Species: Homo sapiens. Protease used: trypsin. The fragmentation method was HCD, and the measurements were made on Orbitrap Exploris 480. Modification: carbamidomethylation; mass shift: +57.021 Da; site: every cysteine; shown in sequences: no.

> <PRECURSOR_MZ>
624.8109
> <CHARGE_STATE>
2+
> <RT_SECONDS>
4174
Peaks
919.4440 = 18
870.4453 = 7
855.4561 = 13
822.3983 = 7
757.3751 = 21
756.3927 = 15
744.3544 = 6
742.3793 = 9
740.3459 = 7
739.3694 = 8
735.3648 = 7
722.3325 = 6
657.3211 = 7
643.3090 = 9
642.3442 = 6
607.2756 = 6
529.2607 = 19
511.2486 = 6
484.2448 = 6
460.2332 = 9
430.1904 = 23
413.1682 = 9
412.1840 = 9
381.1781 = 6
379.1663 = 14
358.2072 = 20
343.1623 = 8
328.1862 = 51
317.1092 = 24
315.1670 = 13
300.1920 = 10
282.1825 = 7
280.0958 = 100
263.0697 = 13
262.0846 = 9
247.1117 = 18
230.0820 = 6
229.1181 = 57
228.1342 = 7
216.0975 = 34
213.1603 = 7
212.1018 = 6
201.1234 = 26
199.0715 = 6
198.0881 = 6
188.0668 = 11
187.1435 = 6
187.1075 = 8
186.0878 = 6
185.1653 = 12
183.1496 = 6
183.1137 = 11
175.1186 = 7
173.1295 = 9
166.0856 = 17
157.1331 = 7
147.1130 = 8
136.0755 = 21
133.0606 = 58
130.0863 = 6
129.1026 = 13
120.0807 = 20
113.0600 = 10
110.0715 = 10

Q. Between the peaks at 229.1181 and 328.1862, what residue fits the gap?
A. Between the peaks lies a gap of 99.0681, matching valine (V), for which the residue mass is 99.0684.

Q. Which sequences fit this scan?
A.
#1 LDVLSNDLVM(ox)N	99%

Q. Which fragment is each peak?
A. 133.0606 [y1+], 185.1653 [int(VL-CO)], 201.1234 [a2+], 213.1603 [int(VL)], 216.0975 [y2-CH4SO+], 229.1181 [b2+], 247.1117 [int(VM(ox))], 262.0846 [y2-H2O+], 263.0697 [y2-NH3+], 280.0958 [y2+], 300.1920 [a3+], 315.1670 [y3-CH4SO+], 317.1092 [int(SND)], 328.1862 [b3+], 343.1623 [int(NDL)], 379.1663 [y3+], 430.1904 [int(LSND)], 607.2756 [y5+], 642.3442 [b6+], 657.3211 [y6-CH4SO+], 740.3459 [b7-NH3+], 744.3544 [y7-CH4SO+], 757.3751 [b7+]